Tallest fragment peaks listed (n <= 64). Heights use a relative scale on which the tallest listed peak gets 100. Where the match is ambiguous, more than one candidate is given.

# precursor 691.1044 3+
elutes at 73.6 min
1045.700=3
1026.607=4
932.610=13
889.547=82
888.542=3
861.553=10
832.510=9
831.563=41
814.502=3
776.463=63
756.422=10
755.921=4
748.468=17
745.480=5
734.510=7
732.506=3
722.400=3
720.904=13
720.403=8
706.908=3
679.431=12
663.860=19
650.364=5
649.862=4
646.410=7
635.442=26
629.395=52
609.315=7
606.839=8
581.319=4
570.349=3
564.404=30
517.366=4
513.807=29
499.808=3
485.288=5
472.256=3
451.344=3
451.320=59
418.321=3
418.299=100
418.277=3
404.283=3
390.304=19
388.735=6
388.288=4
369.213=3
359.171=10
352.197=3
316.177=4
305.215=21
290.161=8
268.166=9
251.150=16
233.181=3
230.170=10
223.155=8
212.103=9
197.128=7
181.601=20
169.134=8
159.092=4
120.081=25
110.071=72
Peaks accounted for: H immonium = 110.071; F immonium = 120.081; int. PV-CO = 169.134; int. PV = 197.128; int. PN = 212.103; int. LH-CO = 223.155; int. LH = 251.150; int. PVA = 268.166; tag ion = 305.215; int. HLT = 352.197; int. PNF = 359.171; int. TPVA = 369.213; a1 = 390.304; b1 = 418.299; y1 = 451.320; int. PNFL = 472.256; b6^2 = 513.807; y2 = 564.404; b7^2 = 570.349; int. PNFLH = 609.315; b3 = 629.395; y3 = 635.442; int. PNFLHL = 722.400; y4 = 734.510; a4 = 748.468; b4 = 776.463; y5 = 831.563; a5 = 861.553; b5 = 889.547; y6 = 932.610; b6 = 1026.607; y7 = 1045.700
Matches: {"[TMTpro]-IPNFLHLTPVAIK[TMTpro]": 0.99}
Mods: a TMTpro tag on the N-terminus and a TMTpro tag on K13; Formula: C87[13C]14H165N19[15N]4O22; Explained intensity: 79%; Cleavages seen: 11 of 12; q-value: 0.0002; Source protein: Small ribosomal subunit protein mS35 (Mrps35, Q8BJZ4); Species: Mus musculus; Measured neutral mass: 2070.291 Da; Stretches of unproven order: P2-N3

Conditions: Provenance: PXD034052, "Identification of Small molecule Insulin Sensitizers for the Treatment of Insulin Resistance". The sample analysed here came from Mus musculus. Experimental condition: multiplex: pooled TMTpro-16plex channels of mixed experimental conditions. Protease: trypsin. Recorded with HCD fragmentation (instrument: Orbitrap Eclipse).